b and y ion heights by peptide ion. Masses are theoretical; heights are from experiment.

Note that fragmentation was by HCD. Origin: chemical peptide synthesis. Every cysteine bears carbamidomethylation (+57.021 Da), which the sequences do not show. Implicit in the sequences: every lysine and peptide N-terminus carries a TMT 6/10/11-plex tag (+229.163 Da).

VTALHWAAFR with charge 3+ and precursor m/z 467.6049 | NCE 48
430.29/100 (b2)
501.32/93 (b3)
329.24/51 (b1)
175.12/38 (y1)
464.26/32 (y4)
614.41/24 (b4)
650.34/20 (y5)
393.22/17 (y3)
322.19/7 (y2)
787.40/2 (y6)

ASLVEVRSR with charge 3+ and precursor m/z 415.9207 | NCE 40
388.24/100 (b2)
259.16/91 (y4^2)
501.32/81 (b3)
175.12/41 (y1)
262.15/27 (y2)
301.21/27 (b1)
600.39/23 (b4)
729.43/21 (b5)
646.36/8 (y5)
473.28/7 (y8^2)
745.43/7 (y6)
373.22/6 (y6^2)
429.76/6 (y7^2)
517.32/6 (y4)
209.63/3 (y3^2)
418.25/3 (y3)
858.52/3 (y7)
945.55/3 (y8)
323.69/2 (y5^2)
492.81/2 (b7^2)
828.50/2 (b6)

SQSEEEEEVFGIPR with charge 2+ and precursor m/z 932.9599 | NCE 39
272.17/100 (y2)
317.20/63 (b1)
1177.51/52 (b8)
790.38/46 (b5)
175.12/42 (y1)
445.26/42 (b2)
919.42/41 (b6)
688.41/40 (y6)
661.34/39 (b4)
1048.46/34 (b7)
442.28/28 (y4)
817.46/24 (y7)
532.29/23 (b3)
946.50/23 (y8)
589.35/20 (y5)
1075.54/16 (y9)
1276.57/16 (b9)
385.26/13 (y3)
1204.58/13 (y10)
1420.66/11 (y12)
1480.66/8 (b11)
1333.63/6 (y11)
1423.64/4 (b10)
1548.72/4 (y13)
1593.75/1 (b12)

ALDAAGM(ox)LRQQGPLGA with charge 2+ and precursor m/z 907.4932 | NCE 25
529.32/100 (b3)
834.46/38 (b14^2)
1285.67/30 (y13)
862.97/24 (b15^2)
301.21/17 (b1)
414.29/17 (b2)
671.39/13 (b5)
600.36/12 (b4)
700.88/12 (b11^2)
414.23/9 (y5)
729.39/9 (b12^2)
826.45/9 (y8)
357.21/8 (y4)
1143.59/7 (y11)
1400.70/7 (y14)
939.54/5 (y9)
1214.63/5 (y12)
542.29/4 (y6)
988.53/4 (b8)
1144.63/4 (b9)
636.85/3 (b10^2)
670.35/3 (y7)
728.41/3 (b6)
572.82/2 (b9^2)
777.92/2 (b13^2)
1513.78/2 (y15)